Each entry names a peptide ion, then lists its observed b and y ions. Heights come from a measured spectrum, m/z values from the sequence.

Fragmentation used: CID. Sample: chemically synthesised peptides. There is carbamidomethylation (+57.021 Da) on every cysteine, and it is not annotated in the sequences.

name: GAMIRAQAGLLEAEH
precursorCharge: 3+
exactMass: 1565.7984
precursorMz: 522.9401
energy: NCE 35
Mz: [156.077, 243.103, 260.106, 285.119, 299.645, 300.668, 356.156, 364.697, 373.190, 384.698, 400.216, 420.217, 428.727, 484.246, 485.199, 529.292, 541.811, 598.283, 600.329, 606.332, 641.850, 654.357, 706.372, 711.367, 719.877, 728.387, 768.389, 799.424, 839.426, 856.446, 969.530]
ab: [3.00, 2.00, 3.00, 2.00, 10.00, 1.00, 18.99, 4.00, 2.00, 5.00, 12.00, 9.00, 11.00, 5.00, 100.00, 3.00, 26.00, 77.00, 7.00, 20.00, 9.00, 37.01, 4.00, 12.00, 60.99, 6.00, 13.00, 4.00, 9.00, 8.00, 11.00]
annotation: ["y1", "y4^2", "b3", "y2", "y5^2", "b6^2", "y3", "b7^2", "b4", "y7^2", "b8^2", "y8^2", "b9^2", "y9^2", "y4", "b5", "b11^2", "y5", "b6", "b12^2", "b13^2", "y12^2", "b14^2", "y6", "y13^2", "b7", "y7", "b8", "y8", "b9", "b10"]

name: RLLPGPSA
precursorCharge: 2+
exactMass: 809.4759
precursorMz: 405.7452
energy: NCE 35
Mz: [270.192, 274.140, 317.705, 331.161, 361.221, 383.277, 428.214, 480.329, 537.351, 541.298, 721.436]
ab: [4.00, 7.00, 6.00, 2.00, 24.00, 100.00, 93.99, 2.00, 13.00, 4.00, 6.00]
annotation: ["b2", "y3", "b6^2", "y4", "b7^2", "b3", "y5", "b4", "b5", "y6", "b7"]

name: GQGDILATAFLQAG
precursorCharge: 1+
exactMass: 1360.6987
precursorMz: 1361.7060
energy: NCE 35
Mz: [535.287, 606.325, 655.341, 707.372, 756.389, 778.409, 827.426, 891.493, 974.494, 1004.578, 1087.578, 1215.637, 1286.674]
ab: [2.00, 1.00, 5.00, 5.00, 5.00, 5.00, 13.00, 4.00, 28.00, 2.00, 46.00, 81.98, 100.00]
annotation: ["y5", "y6", "b7", "y7", "b8", "y8", "b9", "y9", "b10", "y10", "b11", "b12", "b13"]

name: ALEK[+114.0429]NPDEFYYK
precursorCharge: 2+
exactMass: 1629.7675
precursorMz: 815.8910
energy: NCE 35
Mz: [310.176, 314.171, 473.239, 538.240, 556.309, 620.308, 659.309, 670.352, 723.830, 749.350, 767.405, 780.372, 864.377, 882.432, 961.430, 1011.474, 1075.473, 1158.543, 1317.611, 1321.606, 1446.654, 1484.669]
ab: [9.00, 2.00, 12.00, 3.00, 21.00, 20.00, 20.00, 26.00, 14.00, 17.00, 2.00, 3.00, 5.00, 7.00, 100.00, 10.00, 64.01, 7.00, 10.00, 9.00, 3.00, 5.00]
annotation: ["y2", "b3", "y3", "y8^2", "b4", "y4", "y9^2", "b5", "y10^2", "y5", "b6", "y11^2", "y6", "b7", "y7", "b8", "y8", "b9", "y9", "b10", "y10", "b11"]